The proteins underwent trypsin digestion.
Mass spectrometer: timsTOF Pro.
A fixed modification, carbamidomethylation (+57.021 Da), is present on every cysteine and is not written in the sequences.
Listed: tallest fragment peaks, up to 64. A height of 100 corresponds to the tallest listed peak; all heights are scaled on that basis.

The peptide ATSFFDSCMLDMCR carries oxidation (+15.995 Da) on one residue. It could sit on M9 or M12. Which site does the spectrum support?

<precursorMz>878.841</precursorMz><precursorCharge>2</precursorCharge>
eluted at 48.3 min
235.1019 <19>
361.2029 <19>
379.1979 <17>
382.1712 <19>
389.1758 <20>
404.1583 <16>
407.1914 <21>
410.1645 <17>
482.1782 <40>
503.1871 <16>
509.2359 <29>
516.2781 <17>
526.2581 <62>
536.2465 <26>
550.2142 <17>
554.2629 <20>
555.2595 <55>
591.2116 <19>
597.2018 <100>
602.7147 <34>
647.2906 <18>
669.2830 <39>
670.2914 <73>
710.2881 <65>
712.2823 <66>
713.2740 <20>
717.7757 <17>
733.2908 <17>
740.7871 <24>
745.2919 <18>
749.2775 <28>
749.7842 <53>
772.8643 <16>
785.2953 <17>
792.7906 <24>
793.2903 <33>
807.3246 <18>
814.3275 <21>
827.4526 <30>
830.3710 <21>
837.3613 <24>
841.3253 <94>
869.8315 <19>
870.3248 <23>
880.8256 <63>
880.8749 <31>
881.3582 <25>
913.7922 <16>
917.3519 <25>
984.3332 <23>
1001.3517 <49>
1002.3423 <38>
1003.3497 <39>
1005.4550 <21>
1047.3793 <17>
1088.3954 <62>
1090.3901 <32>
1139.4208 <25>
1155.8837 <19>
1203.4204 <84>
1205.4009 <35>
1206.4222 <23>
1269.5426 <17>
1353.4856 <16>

M12 accounts for y3 at 482.1782, y4 at 597.2018 and y5 at 710.2881, which M9 cannot do. The site is M12, and the peptide is written ATSFFDSCMLDM[+15.9949]CR.

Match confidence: fairly confident
Annotation: 382.1712 is internal SFF | 389.1758 is b4-H2O | 407.1914 is b4 | 410.1645 is internal FFD | 482.1782 is y3 | 526.2581 is a5 | 536.2465 is b5-H2O | 554.2629 is b5 | 597.2018 is y4 | 669.2830 is b6 | 710.2881 is y5 | 749.2775 is y11²⁺ | 792.7906 is y12²⁺ | 793.2903 is y12²⁺+i | 841.3253 is y6 | 869.8315 is parent-H2O²⁺ | 870.3248 is parent-NH3²⁺ | 984.3332 is y7-NH3 | 1001.3517 is y7 | 1047.3793 is b9 | 1088.3954 is y8 | 1139.4208 is y9-CH4SO | 1203.4204 is y9